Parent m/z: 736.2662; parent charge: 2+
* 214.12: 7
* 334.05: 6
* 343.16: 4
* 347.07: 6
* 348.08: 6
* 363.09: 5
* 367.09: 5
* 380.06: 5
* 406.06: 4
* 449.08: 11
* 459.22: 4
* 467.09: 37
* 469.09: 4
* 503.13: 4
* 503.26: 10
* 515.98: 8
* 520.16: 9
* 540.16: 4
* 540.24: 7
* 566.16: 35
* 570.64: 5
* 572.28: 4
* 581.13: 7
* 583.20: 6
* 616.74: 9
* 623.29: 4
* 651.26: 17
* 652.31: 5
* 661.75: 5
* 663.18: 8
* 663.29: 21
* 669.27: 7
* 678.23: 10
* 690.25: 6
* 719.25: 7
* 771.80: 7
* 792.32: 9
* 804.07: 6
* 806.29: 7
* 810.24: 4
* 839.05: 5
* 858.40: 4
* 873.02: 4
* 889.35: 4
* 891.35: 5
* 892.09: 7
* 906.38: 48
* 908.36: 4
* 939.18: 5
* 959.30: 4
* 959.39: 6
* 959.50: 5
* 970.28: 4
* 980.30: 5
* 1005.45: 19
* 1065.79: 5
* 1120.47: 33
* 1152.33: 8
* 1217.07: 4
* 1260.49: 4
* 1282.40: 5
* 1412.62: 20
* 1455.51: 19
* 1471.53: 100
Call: C[+119.0041]EDVNEC[+57.0215]EAQR
Match confidence: probable
PTMs: cysteinylation on C1 and carbamidomethylation on C7; Calculated mass: 1470.5174 Da; Error: +0.3 ppm; Matched intensity: 54%; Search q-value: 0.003; Protein's organism: Homo sapiens; Residues whose order the peaks leave open: C1-E2, E8-R11
Interpreted peaks:
* 214.12: 7 n/a
* 334.05: 6 b2-H2O
* 343.16: 4 n/a
* 347.07: 6 n/a
* 348.08: 6 n/a
* 363.09: 5 n/a
* 367.09: 5 n/a
* 380.06: 5 n/a
* 406.06: 4 n/a
* 449.08: 11 b3-H2O
* 459.22: 4 n/a
* 467.09: 37 b3
* 469.09: 4 n/a
* 503.13: 4 n/a
* 503.26: 10 y4
* 515.98: 8 n/a
* 520.16: 9 n/a
* 540.16: 4 n/a
* 540.24: 7 n/a
* 566.16: 35 b4
* 570.64: 5 n/a
* 572.28: 4 n/a
* 581.13: 7 n/a
* 583.20: 6 n/a
* 616.74: 9 y10-NH3 2+
* 623.29: 4 n/a
* 651.26: 17 n/a
* 652.31: 5 n/a
* 661.75: 5 n/a
* 663.18: 8 b5-NH3
* 663.29: 21 y5
* 669.27: 7 n/a
* 678.23: 10 n/a
* 690.25: 6 n/a
* 719.25: 7 n/a
* 771.80: 7 n/a
* 792.32: 9 y6
* 804.07: 6 n/a
* 806.29: 7 n/a
* 810.24: 4 n/a
* 839.05: 5 n/a
* 858.40: 4 n/a
* 873.02: 4 n/a
* 889.35: 4 y7-NH3
* 891.35: 5 n/a
* 892.09: 7 n/a
* 906.38: 48 y7
* 908.36: 4 n/a
* 939.18: 5 n/a
* 959.30: 4 n/a
* 959.39: 6 n/a
* 959.50: 5 n/a
* 970.28: 4 n/a
* 980.30: 5 n/a
* 1005.45: 19 y8
* 1065.79: 5 n/a
* 1120.47: 33 y9
* 1152.33: 8 b9-NH3
* 1217.07: 4 n/a
* 1260.49: 4 n/a
* 1282.40: 5 n/a
* 1412.62: 20 n/a
* 1455.51: 19 n/a
* 1471.53: 100 p

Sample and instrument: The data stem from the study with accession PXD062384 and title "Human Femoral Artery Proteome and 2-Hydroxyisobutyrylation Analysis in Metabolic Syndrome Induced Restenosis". Taxon: Homo sapiens. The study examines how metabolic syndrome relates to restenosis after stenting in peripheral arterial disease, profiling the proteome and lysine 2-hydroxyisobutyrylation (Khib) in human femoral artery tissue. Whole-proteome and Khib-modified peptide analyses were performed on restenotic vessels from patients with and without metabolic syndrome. Enzymatic digestion was performed using trypsin. The instrument in this experiment was timsTOF Pro. Charge deconvolution was applied to those fragments whose charge was readable.